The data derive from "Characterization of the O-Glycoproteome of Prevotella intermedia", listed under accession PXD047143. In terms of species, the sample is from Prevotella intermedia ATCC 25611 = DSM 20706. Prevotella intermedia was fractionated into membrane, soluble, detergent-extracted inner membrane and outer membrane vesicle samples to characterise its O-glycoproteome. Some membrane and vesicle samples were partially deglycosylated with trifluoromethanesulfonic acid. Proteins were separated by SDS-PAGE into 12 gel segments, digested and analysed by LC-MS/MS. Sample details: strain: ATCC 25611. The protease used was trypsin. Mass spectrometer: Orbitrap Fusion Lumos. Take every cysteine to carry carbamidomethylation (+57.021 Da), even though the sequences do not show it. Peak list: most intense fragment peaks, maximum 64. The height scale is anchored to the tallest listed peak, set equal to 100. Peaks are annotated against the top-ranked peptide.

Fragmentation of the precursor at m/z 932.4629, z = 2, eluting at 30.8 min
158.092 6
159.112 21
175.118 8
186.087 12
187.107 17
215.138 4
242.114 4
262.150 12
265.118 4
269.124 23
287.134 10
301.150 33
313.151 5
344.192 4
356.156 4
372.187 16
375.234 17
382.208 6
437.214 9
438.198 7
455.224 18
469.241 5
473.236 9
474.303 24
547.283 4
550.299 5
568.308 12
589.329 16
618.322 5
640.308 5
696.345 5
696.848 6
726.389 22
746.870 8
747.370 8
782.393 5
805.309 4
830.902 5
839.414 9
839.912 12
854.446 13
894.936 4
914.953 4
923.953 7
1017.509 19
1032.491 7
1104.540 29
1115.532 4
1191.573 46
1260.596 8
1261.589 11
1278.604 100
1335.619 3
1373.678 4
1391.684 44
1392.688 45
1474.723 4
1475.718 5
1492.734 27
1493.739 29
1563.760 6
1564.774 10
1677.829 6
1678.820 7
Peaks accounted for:
m/z 175.118: y(1)
m/z 262.150: y(2)
m/z 375.234: y(3)
m/z 474.303: y(4)
m/z 589.329: y(5)
m/z 726.389: y(6)
m/z 854.446: y(7)
m/z 1017.509: y(8)
m/z 1104.540: y(9)
m/z 1191.573: y(10)
m/z 1278.604: y(11)
m/z 1391.684: y(12)
m/z 696.345: y(12)^2
m/z 1492.734: y(13)
m/z 746.870: y(13)^2
m/z 1563.760: y(14)
m/z 782.393: y(14)^2
m/z 1677.829: y(15)
m/z 839.414: y(15)^2
m/z 187.107: b(2)
m/z 301.150: b(3)
m/z 372.187: b(4)
m/z 473.236: b(5)
m/z 158.092: y(1)-NH3
m/z 1260.596: y(11)-H2O
m/z 1373.678: y(12)-H2O
m/z 1474.723: y(13)-H2O
m/z 1475.718: y(13)-NH3
m/z 830.902: y(15)-NH3^2
m/z 455.224: b(5)-H2O
m/z 568.308: b(6)-H2O
m/z 159.112: a(2)
m/z 344.192: a(4)
m/z 923.953: p-NH3^2
m/z 186.087: internal NA
m/z 215.138: internal TL
m/z 269.124: internal NAT-H2O
m/z 287.134: internal NAT
m/z 696.848: y(12)^2 13C
m/z 747.370: y(13)^2 13C
m/z 839.912: y(15)^2 13C
m/z 1261.589: y(11)-H2O 13C
m/z 1392.688: y(12) 13C
m/z 1493.739: y(13) 13C
m/z 1564.774: y(14) 13C
m/z 1678.820: y(15) 13C
Candidates:
* SVNATLSSSYQHDVISR, probability 99%
Precursor error: -0.5 ppm
Explained intensity: 89%
Backbone bonds with an ion: 15 of 16
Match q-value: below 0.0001